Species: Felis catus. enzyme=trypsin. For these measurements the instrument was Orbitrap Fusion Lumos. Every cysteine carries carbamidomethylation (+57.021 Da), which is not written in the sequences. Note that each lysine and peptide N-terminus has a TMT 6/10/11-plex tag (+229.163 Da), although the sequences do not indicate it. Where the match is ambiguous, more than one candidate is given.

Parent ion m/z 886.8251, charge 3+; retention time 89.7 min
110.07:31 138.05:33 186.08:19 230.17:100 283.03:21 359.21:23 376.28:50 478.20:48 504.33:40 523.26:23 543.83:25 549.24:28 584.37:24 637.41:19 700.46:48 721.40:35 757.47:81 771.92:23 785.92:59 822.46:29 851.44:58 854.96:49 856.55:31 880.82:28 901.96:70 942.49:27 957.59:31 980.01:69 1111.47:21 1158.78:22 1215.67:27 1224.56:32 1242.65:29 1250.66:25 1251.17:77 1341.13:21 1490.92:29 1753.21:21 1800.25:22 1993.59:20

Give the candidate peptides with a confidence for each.
EAGELKPEEEMTVGPVQK (prob. 0.99)

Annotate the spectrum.
230.17 (tag ion); 359.21 (b1); 376.28 (y1); 504.33 (y2); 543.83 (b6++); 700.46 (y4); 721.40 (b9++); 757.47 (y5); 785.92 (b10++); 851.44 (b11++); 856.55 (y6); 880.82 (parent-H2O+++); 901.96 (b12++); 942.49 (b13-H2O++); 957.59 (y7); 980.01 (b14++)

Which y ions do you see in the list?
y1, y2, y4, y5, y6 and y7.

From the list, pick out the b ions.
b1, b6, b9, b10, b11, b12 and b14.